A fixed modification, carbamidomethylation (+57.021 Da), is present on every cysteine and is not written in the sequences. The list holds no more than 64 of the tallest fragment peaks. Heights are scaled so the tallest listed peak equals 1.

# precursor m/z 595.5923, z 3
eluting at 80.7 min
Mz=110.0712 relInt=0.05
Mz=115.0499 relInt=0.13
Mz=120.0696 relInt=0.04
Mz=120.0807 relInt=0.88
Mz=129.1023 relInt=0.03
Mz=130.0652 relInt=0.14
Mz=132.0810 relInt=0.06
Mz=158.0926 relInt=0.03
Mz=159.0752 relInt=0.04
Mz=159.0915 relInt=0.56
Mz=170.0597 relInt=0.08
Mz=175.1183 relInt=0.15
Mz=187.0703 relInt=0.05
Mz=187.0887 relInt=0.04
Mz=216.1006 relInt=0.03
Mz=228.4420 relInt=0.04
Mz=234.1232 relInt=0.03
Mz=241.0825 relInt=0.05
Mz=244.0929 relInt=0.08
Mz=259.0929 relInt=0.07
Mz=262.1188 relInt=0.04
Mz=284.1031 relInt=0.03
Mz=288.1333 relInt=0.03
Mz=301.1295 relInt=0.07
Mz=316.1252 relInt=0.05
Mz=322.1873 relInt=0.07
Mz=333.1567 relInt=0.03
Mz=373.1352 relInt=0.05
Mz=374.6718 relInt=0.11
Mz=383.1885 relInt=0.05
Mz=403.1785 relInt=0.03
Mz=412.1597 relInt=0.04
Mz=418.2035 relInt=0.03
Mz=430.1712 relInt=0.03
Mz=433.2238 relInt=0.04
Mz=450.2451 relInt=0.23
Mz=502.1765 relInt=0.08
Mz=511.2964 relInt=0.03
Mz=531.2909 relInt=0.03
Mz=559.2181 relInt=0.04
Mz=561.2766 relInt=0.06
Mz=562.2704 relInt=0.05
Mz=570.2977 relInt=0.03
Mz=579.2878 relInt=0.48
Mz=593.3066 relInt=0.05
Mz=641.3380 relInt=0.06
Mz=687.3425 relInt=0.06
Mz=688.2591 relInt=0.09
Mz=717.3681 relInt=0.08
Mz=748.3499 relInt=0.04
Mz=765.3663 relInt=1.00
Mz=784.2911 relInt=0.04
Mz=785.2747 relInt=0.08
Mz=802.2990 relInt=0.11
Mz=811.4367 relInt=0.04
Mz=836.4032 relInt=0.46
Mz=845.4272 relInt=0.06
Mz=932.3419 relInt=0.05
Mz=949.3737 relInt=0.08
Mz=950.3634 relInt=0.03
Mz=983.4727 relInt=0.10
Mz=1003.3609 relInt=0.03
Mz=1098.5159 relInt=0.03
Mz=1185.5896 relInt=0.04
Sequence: GGEEEWNFAWEQFR
Estimated confidence: 99%
Also possible: -
Formula: C82H105N21O25; Monoisotopic mass: 1783.7590 Da; Precursor mass error: -2.2 ppm; Intensity explained: 80%; Backbone bonds with an ion: 12 of 13; Source protein: Aminopeptidase N (Anpep, P15684); Protein's organism: Rattus norvegicus; Peptide ends: one end was not made by the enzyme
Interpreted peaks: 765.3663 = y5+, 120.0807 = imm F, 159.0915 = imm W, 579.2878 = y4+, 836.4032 = y6+, 450.2451 = y3+, 175.1183 = y1+, 115.0499 = b2+, 802.2990 = b7+, 374.6718 = y5-NH3++, 983.4727 = y7+, 688.2591 = b6+, 785.2747 = b7-NH3+, 502.1765 = b5+, 244.0929 = b3+, 949.3737 = b8+, 259.0929 = internal EE, 322.1873 = y2+, 301.1295 = internal WN, 561.2766 = y4-H2O+, 241.0825 = internal EE-H2O, 932.3419 = b8-NH3+, 373.1352 = b4+, 383.1885 = y5++, 187.0703 = internal GE, 412.1597 = internal EWN-H2O, 159.0752 = internal GE-CO, 784.2911 = b7-H2O+, 559.2181 = internal EEWN, 262.1188 = internal NF, 234.1232 = internal NF-CO, 430.1712 = internal EWN, 216.1006 = a3+, 333.1567 = internal NFA, 158.0926 = y1-NH3+

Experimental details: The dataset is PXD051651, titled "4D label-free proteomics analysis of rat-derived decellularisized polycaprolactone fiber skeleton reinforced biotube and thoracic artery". Derived from Rattus norvegicus. Sample details: material: decellularized polycaprolactone fiber reinforced biotube. The proteins underwent trypsin digestion. Setup: Orbitrap Fusion, HCD.